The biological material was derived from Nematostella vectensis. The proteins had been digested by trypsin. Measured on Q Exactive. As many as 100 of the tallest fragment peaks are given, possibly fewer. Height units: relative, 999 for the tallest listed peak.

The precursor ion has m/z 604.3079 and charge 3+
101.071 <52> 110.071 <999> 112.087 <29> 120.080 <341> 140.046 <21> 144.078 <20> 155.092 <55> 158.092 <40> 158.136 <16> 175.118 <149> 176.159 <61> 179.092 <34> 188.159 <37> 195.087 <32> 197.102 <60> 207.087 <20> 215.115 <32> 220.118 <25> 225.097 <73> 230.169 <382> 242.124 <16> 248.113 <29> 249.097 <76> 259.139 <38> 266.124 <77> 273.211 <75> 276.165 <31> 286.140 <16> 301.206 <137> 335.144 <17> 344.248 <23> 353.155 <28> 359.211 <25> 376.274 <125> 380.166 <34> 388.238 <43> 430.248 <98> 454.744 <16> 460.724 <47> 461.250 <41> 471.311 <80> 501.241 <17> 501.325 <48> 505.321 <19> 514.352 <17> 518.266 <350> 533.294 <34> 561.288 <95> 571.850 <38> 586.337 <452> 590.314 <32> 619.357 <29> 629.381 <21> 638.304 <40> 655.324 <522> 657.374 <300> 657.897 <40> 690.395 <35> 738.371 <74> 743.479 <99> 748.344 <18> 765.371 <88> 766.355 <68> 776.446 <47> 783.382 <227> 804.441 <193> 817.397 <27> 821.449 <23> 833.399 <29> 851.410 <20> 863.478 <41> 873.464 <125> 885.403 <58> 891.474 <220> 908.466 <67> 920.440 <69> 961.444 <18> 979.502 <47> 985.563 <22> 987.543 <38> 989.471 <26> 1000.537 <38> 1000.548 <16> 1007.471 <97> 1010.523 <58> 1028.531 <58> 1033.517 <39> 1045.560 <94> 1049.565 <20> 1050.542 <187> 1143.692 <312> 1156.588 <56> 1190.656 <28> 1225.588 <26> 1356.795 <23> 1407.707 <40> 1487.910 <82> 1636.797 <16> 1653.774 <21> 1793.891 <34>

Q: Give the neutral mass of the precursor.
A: 1809.902 Da; that is (m/z − 1.00728) times 3.

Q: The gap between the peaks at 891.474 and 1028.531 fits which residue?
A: Difference 137.057, in line with histidine (H) (residue mass 137.059).

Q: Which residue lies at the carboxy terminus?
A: R = arginine.

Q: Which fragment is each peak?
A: 175.118 is y1; 276.165 is y2; 518.266 is y5; 655.324 is y6; 783.382 is y7; 920.440 is y8; 460.724 is y8(2+); 1007.471 is y9; 301.206 is b1; 471.311 is b3; 586.337 is b4; 657.374 is b5; 804.441 is b6; 891.474 is b7; 1028.531 is b8; 1156.588 is b9; 1636.797 is b14; 158.092 is y1-NH3; 259.139 is y2-NH3; 501.241 is y5-NH3; 638.304 is y6-NH3; 765.371 is y7-H2O; 766.355 is y7-NH3; 873.464 is b7-H2O; 1010.523 is b8-H2O; 273.211 is a1; 344.248 is a2; 629.381 is a5; 776.446 is a6; 863.478 is a7; 1000.537 is a8; 195.087 is int HG; 197.102 is int SH-CO; 207.087 is int SH-H2O; 225.097 is int SH; 266.124 is int HQ; 286.140 is int AVD; 335.144 is int SHQ-H2O; 353.155 is int SHQ; 380.166 is int QHGG; 101.071 is immonium Q; 110.071 is immonium H; 112.087 is immonium R-NH3; 120.080 is immonium F; 230.169 is intact tag

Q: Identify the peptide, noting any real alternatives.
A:
* [TMT6plex]-AAVDAFSHQHGGQTR - 0.99

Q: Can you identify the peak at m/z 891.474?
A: The m/z 891.474 peak is b7, meaning the first 7 residues (AAVDAFS), charge 1+.

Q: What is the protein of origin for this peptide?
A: VWFA domain-containing protein (NEMVEDRAFT_v1g105672, A7S5V0), residues 71 to 85.